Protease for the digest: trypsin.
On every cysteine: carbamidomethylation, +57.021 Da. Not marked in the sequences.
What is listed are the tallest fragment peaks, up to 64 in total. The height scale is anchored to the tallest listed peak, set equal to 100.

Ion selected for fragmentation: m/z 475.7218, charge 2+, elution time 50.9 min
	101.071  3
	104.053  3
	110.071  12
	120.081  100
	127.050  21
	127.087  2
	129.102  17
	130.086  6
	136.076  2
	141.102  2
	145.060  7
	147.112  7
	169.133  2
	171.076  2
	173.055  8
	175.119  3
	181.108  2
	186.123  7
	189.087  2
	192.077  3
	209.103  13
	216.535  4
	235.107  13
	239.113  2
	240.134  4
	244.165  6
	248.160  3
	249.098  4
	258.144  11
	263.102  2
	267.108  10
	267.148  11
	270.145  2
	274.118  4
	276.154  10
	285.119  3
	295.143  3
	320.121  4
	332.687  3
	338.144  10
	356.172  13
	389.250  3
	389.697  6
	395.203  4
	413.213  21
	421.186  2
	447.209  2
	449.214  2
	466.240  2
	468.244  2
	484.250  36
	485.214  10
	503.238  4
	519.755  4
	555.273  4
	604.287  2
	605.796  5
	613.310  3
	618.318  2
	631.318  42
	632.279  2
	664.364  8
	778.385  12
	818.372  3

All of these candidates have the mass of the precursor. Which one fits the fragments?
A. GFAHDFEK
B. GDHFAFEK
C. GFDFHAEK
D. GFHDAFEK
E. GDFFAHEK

E.

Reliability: 99%
Assignments:
110.071	immonium H
120.081	immonium F
129.102	y1-H2O+
130.086	y1-NH3+
145.060	a2+
147.112	y1+
173.055	b2+
181.108	internal AH-CO
209.103	internal AH
235.107	internal DF-CO
239.113	internal HE-CO
249.098	internal HE-H2O
258.144	y2-H2O+
263.102	internal DF
267.108	internal HE
267.148	internal FF-CO
276.154	y2+
295.143	internal FF
320.121	b3+
338.144	b6++
356.172	internal FAH
389.697	y6++
395.203	y3-H2O+
413.213	y3+
447.209	y7++
466.240	y4-H2O+
484.250	y4+
485.214	internal FAHE
503.238	internal FFAH
613.310	y5-H2O+
631.318	y5+
778.385	y6+